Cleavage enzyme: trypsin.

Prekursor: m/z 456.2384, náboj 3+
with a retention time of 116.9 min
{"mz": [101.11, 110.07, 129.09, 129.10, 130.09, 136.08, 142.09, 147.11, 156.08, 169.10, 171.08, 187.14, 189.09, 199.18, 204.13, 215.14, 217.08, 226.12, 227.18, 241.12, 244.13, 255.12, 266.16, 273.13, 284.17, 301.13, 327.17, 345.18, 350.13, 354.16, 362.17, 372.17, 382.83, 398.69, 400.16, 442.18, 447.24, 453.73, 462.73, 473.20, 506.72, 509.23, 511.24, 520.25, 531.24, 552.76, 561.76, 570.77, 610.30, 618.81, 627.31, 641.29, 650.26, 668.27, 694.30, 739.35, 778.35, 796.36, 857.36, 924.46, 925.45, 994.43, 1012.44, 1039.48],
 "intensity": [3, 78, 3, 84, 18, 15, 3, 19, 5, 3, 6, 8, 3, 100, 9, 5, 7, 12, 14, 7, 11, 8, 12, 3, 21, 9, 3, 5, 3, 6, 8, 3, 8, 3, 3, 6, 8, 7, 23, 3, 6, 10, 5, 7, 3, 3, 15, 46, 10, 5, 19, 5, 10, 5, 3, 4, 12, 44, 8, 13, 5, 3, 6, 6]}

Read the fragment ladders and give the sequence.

The neutral mass of the precursor (m/z 456.2384, 3+) is 1365.693 Da.

y ladder from the C-terminus, baseline water + proton = 19.018:
y1 147.11: +128.09 = K
y2 284.17: +137.06 = H
y3 447.24: +163.07 = Y
y4 610.30: +163.06 = Y
y5 739.35: +129.05 = E
y6 796.36: +57.01 = G
y7 924.46: +128.10 = K
y8 1039.48: +115.02 = D
Remainder from the last y ion to MH+: 327.22 = a gap that this step does not resolve

That gives <327.22>DKGEYYHK; these steps do not settle the rest.

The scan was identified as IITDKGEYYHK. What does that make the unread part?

IIT accounts for the 327.22 gap (calc. 327.216).
Peptide mass: 1365.693 Da (calculated).

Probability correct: 0.99
What each peak is: 101.11: K immonium | 110.07: H immonium | 129.10: y(1)-H2O | 130.09: y(1)-NH3 | 136.08: Y immonium | 147.11: y(1) | 187.14: int. IT-CO | 189.09: int. TD-CO | 199.18: a(2) | 215.14: int. IT | 217.08: int. TD | 227.18: b(2) | 244.13: int. DK | 266.16: y(2)-H2O | 273.13: int. YH-CO | 284.17: y(2) | 301.13: int. YH | 327.17: int. TDK-H2O | 345.18: int. TDK | 350.13: int. GEY | 398.69: y(6)²⁺ | 447.24: y(3) | 453.73: y(7)-H2O²⁺ | 462.73: y(7)²⁺ | 511.24: y(8)-H2O²⁺ | 520.25: y(8)²⁺ | 561.76: y(9)-H2O²⁺ | 570.77: y(9)²⁺ | 610.30: y(4) | 627.31: y(10)²⁺ | 739.35: y(5) | 778.35: y(6)-H2O | 796.36: y(6) | 924.46: y(7) | 1039.48: y(8)